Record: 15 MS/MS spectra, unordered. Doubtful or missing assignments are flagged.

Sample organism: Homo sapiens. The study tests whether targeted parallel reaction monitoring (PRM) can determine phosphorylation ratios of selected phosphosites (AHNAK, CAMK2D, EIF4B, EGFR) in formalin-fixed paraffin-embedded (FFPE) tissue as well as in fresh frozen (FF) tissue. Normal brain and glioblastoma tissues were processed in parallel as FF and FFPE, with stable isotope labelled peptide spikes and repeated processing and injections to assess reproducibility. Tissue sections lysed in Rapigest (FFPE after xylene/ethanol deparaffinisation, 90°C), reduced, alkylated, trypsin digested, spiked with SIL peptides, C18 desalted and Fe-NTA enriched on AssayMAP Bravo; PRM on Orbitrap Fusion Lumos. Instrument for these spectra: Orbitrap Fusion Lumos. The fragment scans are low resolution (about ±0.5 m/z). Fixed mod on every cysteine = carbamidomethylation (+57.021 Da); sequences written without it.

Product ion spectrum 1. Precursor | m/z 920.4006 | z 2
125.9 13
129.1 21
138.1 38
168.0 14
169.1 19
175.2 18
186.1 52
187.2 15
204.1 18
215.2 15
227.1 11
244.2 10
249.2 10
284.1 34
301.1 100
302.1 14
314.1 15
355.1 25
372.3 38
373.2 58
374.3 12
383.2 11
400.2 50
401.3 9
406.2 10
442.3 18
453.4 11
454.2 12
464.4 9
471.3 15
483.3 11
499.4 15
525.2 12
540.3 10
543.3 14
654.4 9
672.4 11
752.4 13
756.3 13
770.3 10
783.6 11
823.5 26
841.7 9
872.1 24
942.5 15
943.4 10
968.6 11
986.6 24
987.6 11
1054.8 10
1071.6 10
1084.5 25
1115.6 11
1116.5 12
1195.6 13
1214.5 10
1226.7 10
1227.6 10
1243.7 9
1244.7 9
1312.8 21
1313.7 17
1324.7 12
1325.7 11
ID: GQDVVQEWQETS(ph)PTR
Match confidence: very likely
Runners-up: -
PTMs: phosphorylation on S12; Calculated monoisotopic mass: 1838.7836 Da; Error: +1.6 ppm; Bonds covered: 10 of 14; Taxon: Homo sapiens
Explained peaks: 175.2 -> y1; 373.2 -> y3; 540.3 -> y4; 770.3 -> y6; 1084.5 -> y8; 186.1 -> b2; 301.1 -> b3; 400.2 -> b4; 499.4 -> b5; 756.3 -> b7; 942.5 -> b8; 442.3 -> y4-98; 672.4 -> y6-98; 986.6 -> y8-98; 1115.6 -> y9-98; 1243.7 -> y10-98; 168.0 -> b2-18; 169.1 -> b2-17; 284.1 -> b3-17; 383.2 -> b4-17; 372.3 -> a4; 471.3 -> a5; 374.3 -> y3 13C; 401.3 -> b4 13C; 943.4 -> b8 13C; 987.6 -> y8-98 13C

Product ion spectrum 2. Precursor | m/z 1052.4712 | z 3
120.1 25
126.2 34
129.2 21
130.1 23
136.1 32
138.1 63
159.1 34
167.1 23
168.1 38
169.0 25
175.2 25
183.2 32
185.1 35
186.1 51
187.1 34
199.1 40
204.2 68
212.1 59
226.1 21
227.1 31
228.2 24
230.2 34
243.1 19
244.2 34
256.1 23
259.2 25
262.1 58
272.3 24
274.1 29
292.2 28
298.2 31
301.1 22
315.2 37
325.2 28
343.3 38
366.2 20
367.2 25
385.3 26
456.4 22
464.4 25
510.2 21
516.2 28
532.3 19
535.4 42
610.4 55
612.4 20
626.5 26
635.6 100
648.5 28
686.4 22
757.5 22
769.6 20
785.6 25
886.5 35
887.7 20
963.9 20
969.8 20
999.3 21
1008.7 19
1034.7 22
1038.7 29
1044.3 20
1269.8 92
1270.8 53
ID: unassigned

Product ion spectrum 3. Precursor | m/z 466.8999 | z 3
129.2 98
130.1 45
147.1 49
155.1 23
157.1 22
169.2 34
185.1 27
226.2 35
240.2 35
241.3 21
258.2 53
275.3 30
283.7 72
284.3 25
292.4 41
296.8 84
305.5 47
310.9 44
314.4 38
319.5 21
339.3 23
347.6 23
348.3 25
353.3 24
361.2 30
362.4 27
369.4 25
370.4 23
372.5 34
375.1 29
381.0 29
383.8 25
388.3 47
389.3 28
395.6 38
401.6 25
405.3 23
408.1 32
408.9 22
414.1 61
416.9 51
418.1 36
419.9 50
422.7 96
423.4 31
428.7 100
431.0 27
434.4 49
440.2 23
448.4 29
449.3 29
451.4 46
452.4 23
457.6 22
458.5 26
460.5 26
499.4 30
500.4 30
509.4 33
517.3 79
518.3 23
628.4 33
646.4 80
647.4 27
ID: KKDTS(ph)LEELQK
Match confidence: likely
Runners-up: KKDT(ph)SLEELQK (long shot)
The site of the modification is ambiguous.
Taxon: Homo sapiens
Explained peaks for the first candidate: 147.1 -> y1; 275.3 -> y2; 388.3 -> y3; 517.3 -> y4; 646.4 -> y5; 129.2 -> y1-18 or b2^2; 434.4 -> parent-98^3; 518.3 -> y4 13C; 647.4 -> y5 13C

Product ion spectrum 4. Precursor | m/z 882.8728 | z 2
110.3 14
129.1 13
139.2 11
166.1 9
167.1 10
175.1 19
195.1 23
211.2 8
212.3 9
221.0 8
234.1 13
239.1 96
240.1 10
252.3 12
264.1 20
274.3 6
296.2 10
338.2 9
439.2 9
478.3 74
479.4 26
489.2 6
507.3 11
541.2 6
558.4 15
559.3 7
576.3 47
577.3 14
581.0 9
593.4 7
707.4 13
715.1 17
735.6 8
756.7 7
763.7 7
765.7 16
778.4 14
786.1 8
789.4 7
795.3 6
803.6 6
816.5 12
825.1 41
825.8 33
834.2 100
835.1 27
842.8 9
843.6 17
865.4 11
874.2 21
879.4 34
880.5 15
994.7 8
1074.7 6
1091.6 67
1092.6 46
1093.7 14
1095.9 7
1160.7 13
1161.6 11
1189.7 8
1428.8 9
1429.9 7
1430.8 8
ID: HTGPNS(ph)PDTANDGFVR
Match confidence: near certain
Runners-up: -
PTMs: phosphorylation on S6; Calculated monoisotopic mass: 1763.7264 Da; Error: +2.6 ppm; Bonds covered: 11 of 15
Explained peaks: 175.1 -> y1; 274.3 -> y2; 478.3 -> y4; 593.4 -> y5; 707.4 -> y6; 778.4 -> y7; 879.4 -> y8; 1091.6 -> y10; 735.6 -> y13^2; 239.1 -> b2; 296.2 -> b3; 507.3 -> b5; 1160.7 -> y11-98; 581.0 -> y11-98^2; 1428.8 -> y14-98; 715.1 -> y14-98^2; 221.0 -> b2-18; 489.2 -> b5-18; 576.3 -> b6-98; 1189.7 -> b12-98; 211.2 -> a2; 834.2 -> parent-98^2; 874.2 -> parent-18^2; 479.4 -> y4 13C; 577.3 -> b6-98 13C; 880.5 -> y8 13C; 1092.6 -> y10 13C; 1161.6 -> y11-98 13C; 1429.9 -> y14-98 13C

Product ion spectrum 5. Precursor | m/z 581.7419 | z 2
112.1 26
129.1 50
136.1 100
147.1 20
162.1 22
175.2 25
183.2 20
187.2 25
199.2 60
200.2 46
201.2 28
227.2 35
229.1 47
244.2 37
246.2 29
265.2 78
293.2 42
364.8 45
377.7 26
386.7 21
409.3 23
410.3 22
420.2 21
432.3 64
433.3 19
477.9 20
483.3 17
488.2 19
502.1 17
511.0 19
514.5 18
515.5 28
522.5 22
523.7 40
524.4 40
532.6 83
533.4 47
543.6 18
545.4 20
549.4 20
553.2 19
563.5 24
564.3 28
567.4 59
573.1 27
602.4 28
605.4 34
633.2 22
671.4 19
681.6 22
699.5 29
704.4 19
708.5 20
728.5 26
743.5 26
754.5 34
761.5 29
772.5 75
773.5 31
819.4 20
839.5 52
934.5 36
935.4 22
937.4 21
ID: YETS(ph)GIGEAR
Match confidence: likely
Runners-up: YET(ph)SGIGEAR (long shot)
The site of the modification is ambiguous.
Taxon: Homo sapiens
Explained peaks for the first candidate: 175.2 -> y1; 246.2 -> y2; 432.3 -> y4; 545.4 -> y5; 602.4 -> y6; 293.2 -> b2; 671.4 -> y7-98; 772.5 -> y8-98; 633.2 -> b6-98; 819.4 -> b8-98; 265.2 -> a2; 532.6 -> parent-98^2; 573.1 -> parent-18^2; 433.3 -> y4 13C; 773.5 -> y8-98 13C

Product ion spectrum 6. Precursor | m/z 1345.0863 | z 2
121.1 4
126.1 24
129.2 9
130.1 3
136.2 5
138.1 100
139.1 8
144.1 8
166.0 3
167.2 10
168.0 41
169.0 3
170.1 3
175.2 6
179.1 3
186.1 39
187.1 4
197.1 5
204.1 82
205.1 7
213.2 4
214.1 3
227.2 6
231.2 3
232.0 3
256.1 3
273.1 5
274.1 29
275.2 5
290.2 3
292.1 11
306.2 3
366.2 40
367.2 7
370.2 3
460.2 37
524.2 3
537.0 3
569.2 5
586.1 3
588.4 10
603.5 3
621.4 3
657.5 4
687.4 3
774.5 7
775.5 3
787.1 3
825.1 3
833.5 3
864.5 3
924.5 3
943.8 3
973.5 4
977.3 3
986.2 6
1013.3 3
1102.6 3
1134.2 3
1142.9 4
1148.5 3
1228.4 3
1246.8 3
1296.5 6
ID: no confident match

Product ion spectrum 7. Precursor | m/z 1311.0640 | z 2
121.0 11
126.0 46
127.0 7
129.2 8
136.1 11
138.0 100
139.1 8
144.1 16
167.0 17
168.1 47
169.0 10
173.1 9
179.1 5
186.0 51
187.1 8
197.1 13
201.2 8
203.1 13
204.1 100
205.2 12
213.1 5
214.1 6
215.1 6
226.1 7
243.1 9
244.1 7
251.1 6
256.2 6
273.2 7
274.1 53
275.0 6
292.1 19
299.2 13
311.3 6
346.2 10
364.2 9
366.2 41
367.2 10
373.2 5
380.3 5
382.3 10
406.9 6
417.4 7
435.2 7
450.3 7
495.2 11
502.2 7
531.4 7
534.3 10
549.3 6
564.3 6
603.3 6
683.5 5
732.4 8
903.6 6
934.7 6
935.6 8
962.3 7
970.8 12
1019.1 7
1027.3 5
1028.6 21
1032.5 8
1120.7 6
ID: no reliable match

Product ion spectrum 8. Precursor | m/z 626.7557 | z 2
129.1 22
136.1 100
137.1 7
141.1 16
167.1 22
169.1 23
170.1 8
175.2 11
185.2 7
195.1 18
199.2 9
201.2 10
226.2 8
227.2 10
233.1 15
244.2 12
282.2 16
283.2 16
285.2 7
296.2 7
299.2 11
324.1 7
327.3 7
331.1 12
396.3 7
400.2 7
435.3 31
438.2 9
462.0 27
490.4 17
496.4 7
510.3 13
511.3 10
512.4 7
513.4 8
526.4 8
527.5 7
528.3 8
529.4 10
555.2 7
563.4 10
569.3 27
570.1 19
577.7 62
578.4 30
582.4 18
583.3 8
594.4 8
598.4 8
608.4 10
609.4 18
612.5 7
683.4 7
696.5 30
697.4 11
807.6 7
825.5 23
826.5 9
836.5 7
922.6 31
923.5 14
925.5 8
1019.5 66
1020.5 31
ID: YS(ph)PENFPYR
Match confidence: near certain
Runners-up: -
PTMs: phosphorylation on S2; Calculated monoisotopic mass: 1251.4962 Da; Error: +0.6 ppm; Bonds covered: 6 of 8; Taxon: Homo sapiens
Explained peaks: 175.2 -> y1; 435.3 -> y3; 582.4 -> y4; 696.5 -> y5; 825.5 -> y6; 922.6 -> y7; 462.0 -> y7^2; 331.1 -> b2; 807.6 -> y6-18; 496.4 -> y8-98^2; 233.1 -> b2-98; 400.2 -> a3; 577.7 -> parent-98^2; 583.3 -> y4 13C; 697.4 -> y5 13C; 826.5 -> y6 13C; 923.5 -> y7 13C

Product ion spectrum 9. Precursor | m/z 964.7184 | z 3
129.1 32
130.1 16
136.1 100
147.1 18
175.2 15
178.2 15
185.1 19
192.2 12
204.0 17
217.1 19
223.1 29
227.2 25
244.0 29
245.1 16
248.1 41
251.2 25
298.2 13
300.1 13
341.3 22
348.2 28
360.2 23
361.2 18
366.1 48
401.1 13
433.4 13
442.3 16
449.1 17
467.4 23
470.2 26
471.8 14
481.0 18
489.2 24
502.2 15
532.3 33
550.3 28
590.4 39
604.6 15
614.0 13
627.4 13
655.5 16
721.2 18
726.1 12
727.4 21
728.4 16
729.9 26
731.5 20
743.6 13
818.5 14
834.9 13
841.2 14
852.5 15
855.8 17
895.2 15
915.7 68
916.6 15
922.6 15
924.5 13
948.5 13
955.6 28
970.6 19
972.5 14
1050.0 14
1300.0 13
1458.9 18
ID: YSDTTDS(ph)DPENEPFDEDQHTQITK
Match confidence: likely
Runners-up: YSDTT(ph)DSDPENEPFDEDQHTQITK (long shot); YSDT(ph)TDSDPENEPFDEDQHTQITK (long shot)
The site of the modification is ambiguous.
Taxon: Homo sapiens
Explained peaks for the first candidate: 147.1 -> y1; 248.1 -> y2; 489.2 -> y4; 590.4 -> y5; 727.4 -> y6; 1458.9 -> y12; 729.9 -> y12^2; 915.7 -> y15^2; 251.2 -> b2; 366.1 -> b3; 467.4 -> b4; 129.1 -> y1-18; 955.6 -> y16-18^2; 348.2 -> b3-18; 449.1 -> b4-18; 223.1 -> a2; 550.3 -> b5-18 or y9^2; 970.6 -> y8 or b17-98^2; 136.1 -> imm. Y

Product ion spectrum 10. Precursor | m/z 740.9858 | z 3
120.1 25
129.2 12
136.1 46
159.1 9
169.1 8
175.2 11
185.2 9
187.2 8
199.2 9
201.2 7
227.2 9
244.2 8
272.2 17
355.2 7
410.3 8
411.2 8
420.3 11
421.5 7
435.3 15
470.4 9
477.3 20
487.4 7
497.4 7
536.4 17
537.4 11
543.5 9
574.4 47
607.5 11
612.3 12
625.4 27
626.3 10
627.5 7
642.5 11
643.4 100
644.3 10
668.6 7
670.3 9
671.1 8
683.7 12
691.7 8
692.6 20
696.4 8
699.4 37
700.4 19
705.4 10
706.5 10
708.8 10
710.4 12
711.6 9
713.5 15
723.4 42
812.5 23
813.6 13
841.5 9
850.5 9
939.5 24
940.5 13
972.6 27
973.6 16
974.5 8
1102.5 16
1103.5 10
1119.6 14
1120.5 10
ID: SRS(ph)PSDSAAYFCIYTYPR
Match confidence: very likely
Runners-up: SRSPS(ph)DSAAYFCIYTYPR (long shot)
The site of the modification is ambiguous.
PTMs: phosphorylation on S3; Calculated monoisotopic mass: 2219.9347 Da; Error: +0.4 ppm; Bonds covered: 11 of 17; Taxon: Homo sapiens
Explained peaks for the first candidate: 175.2 -> y1; 272.2 -> y2; 435.3 -> y3; 536.4 -> y4; 699.4 -> y5; 812.5 -> y6; 972.6 -> y7; 1119.6 -> y8; 244.2 -> b2; 710.4 -> b6; 939.5 -> b9; 470.4 -> b9^2; 1102.5 -> b10; 625.4 -> b11^2; 705.4 -> b12^2; 668.6 -> y10-18^2; 227.2 -> b2-17; 410.3 -> b4-98; 497.4 -> b5-98; 612.3 -> b6-98; 841.5 -> b9-98; 696.4 -> b12-18^2; 708.8 -> parent-98^3; 120.1 -> imm. F; 136.1 -> imm. Y; 700.4 -> y5 13C; 813.6 -> y6 13C; 940.5 -> b9 13C; 973.6 -> y7 13C; 1103.5 -> b10 13C; 1120.5 -> y8 13C

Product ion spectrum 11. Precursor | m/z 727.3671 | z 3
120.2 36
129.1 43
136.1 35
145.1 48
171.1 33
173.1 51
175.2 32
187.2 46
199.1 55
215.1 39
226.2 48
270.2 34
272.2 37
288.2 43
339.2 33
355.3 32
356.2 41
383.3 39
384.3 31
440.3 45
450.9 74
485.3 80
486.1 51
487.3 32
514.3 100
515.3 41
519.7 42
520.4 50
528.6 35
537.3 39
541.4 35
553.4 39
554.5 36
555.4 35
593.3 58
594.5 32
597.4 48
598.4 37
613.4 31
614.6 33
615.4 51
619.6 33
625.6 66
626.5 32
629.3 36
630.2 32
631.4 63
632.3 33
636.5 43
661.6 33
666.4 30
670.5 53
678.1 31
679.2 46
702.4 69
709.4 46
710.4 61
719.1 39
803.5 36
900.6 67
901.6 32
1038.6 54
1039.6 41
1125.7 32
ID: TAPTALGITLSSS(ph)PTSTPELR
Match confidence: likely
Runners-up: TAPTALGITLSS(ph)SPTSTPELR (long shot)
The site of the modification is ambiguous.
Taxon: Homo sapiens
Explained peaks for the first candidate: 175.2 -> y1; 288.2 -> y2; 514.3 -> y4; 615.4 -> y5; 702.4 -> y6; 803.5 -> y7; 900.6 -> y8; 678.1 -> y12^2; 173.1 -> b2; 270.2 -> b3; 145.1 -> a2; 515.3 -> y4 13C; 901.6 -> y8 13C

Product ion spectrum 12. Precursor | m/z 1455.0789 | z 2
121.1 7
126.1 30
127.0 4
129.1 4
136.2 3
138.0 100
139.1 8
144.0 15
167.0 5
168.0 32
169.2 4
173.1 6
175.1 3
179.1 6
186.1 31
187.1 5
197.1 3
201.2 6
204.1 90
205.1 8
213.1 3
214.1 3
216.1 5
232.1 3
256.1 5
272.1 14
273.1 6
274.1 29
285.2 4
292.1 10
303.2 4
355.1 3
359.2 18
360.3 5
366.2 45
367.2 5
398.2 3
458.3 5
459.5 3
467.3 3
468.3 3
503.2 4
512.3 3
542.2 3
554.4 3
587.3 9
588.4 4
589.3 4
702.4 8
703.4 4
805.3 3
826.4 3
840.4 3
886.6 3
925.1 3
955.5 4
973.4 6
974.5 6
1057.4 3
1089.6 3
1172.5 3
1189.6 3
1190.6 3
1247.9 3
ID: no peptide assigned

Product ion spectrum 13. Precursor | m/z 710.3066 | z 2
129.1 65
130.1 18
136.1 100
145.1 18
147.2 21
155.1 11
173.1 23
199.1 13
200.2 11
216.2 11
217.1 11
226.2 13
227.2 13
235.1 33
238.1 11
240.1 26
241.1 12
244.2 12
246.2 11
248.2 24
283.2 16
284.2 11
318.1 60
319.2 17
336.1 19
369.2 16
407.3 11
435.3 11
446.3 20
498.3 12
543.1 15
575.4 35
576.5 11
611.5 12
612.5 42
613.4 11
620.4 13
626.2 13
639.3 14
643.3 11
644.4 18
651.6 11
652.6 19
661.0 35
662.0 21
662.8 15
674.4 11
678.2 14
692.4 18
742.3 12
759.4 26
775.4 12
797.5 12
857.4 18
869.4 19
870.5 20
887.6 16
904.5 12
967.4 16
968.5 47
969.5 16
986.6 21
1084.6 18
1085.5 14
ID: ATYVQDS(ph)PTETK
Match confidence: very likely
Runners-up: ATYVQDSPT(ph)ETK (long shot)
The site of the modification is ambiguous.
PTMs: phosphorylation on S7; Calculated monoisotopic mass: 1418.5967 Da; Error: +1.4 ppm; Bonds covered: 8 of 11; Taxon: Homo sapiens
Explained peaks for the first candidate: 147.2 -> y1; 248.2 -> y2; 575.4 -> y5; 742.3 -> y6; 857.4 -> y7; 1084.6 -> y9; 173.1 -> b2; 336.1 -> b3; 435.3 -> b4; 678.2 -> b6; 129.1 -> y1-18; 644.4 -> y6-98; 759.4 -> y7-98; 887.6 -> y8-98; 967.4 -> y8-18; 986.6 -> y9-98; 155.1 -> b2-18; 318.1 -> b3-18; 145.1 -> a2; 407.3 -> a4; 661.0 -> parent-98^2; 136.1 -> imm. Y; 576.5 -> y5 13C; 1085.5 -> y9 13C

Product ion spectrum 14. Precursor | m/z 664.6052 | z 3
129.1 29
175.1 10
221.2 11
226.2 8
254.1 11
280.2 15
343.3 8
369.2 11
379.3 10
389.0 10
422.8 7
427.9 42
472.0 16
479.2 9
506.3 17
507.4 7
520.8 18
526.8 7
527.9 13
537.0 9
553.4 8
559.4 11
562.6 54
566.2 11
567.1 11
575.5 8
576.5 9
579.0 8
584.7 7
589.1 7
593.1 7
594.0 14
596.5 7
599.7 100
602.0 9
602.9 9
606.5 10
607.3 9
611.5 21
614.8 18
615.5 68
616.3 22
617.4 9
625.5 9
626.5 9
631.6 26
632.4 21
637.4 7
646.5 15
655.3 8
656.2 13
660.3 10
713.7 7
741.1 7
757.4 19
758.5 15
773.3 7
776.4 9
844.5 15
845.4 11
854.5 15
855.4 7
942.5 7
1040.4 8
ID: RPDHSGGS(ph)PS(ph)PPTSEPAR
Match confidence: very likely
Runners-up: RPDHS(ph)GGSPS(ph)PPTSEPAR (long shot)
The site of the modification is ambiguous.
PTMs: phosphorylation on S8 and phosphorylation on S10; Calculated monoisotopic mass: 1990.7935 Da; Error: +0.1 ppm; Bonds covered: 10 of 17; Taxon: Homo sapiens
Explained peaks for the first candidate: 175.1 -> y1; 343.3 -> y3; 559.4 -> y5; 660.3 -> y6; 757.4 -> y7; 379.3 -> y7^2; 854.5 -> y8; 427.9 -> y8^2; 254.1 -> b2; 369.2 -> b3; 506.3 -> b4; 593.1 -> b5; 389.0 -> b8-98^2; 1040.4 -> b10-98; 520.8 -> b10-98^2; 129.1 -> a1; 226.2 -> a2; 776.4 -> b8-98 or b15-98^2; 507.4 -> b4 13C; 855.4 -> y8 13C

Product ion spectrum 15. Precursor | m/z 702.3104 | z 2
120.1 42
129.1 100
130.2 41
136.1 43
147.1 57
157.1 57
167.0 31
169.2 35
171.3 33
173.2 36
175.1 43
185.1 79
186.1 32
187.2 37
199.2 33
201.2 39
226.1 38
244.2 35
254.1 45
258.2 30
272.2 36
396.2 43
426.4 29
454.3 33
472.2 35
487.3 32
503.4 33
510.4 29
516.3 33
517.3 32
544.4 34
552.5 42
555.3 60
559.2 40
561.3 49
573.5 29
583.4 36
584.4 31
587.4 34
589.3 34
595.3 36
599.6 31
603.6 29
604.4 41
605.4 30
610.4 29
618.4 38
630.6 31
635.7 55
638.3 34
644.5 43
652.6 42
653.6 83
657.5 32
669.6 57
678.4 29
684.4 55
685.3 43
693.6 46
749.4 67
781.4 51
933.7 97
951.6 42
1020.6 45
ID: SPS(ph)TGLYDNLEK
Match confidence: toss-up
Runners-up: SPST(ph)GLYDNLEK (toss-up)
The site of the modification is ambiguous.
Taxon: Homo sapiens
Explained peaks for the first candidate: 147.1 -> y1; 503.4 -> y4; 618.4 -> y5; 781.4 -> y6; 951.6 -> y8; 610.4 -> y10^2; 185.1 -> b2; 510.4 -> b5; 129.1 -> y1-18; 254.1 -> b3-98; 157.1 -> a2; 653.6 -> parent-98^2; 693.6 -> parent-18^2; 136.1 -> imm. Y